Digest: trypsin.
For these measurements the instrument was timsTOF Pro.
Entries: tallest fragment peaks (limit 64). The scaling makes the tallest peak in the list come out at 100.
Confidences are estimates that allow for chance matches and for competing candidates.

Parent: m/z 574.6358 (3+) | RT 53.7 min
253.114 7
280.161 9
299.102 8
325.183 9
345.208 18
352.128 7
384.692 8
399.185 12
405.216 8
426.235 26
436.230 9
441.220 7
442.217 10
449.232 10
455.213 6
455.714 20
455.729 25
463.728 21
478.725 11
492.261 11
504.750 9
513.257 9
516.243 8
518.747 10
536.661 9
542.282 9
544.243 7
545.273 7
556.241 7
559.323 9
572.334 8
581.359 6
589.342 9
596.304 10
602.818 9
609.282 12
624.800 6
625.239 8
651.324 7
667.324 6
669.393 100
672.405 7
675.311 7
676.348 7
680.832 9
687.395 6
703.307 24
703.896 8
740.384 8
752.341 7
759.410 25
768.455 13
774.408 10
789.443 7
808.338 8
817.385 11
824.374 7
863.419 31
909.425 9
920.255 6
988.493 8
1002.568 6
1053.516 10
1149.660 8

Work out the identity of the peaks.
345.208: y3 | 426.235: int PNIT | 518.747: b8-NH3++ | 556.241: b4-NH3 | 572.334: y5 | 669.393: y6 | 680.832: b11-NH3++ | 703.307: b5-NH3 | 703.896: y12++ | 759.410: y13-H2O++ | 768.455: y7 | 817.385: b6 | 1002.568: y9 | 1053.516: b8 | 1149.660: y10

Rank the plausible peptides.
- WEEKFPHVPNITPK	secure, 99%

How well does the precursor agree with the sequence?
m/z (calc) = 574.6385; error = -4.7 ppm.

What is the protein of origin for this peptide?
Plasminogen (LOC113114833, A0A6P6QW07, Carassius auratus), residues 134 to 147; number of other genes with the same peptide: 8.

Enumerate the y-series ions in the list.
y3, y5, y6, y7, y9, y10 and y12.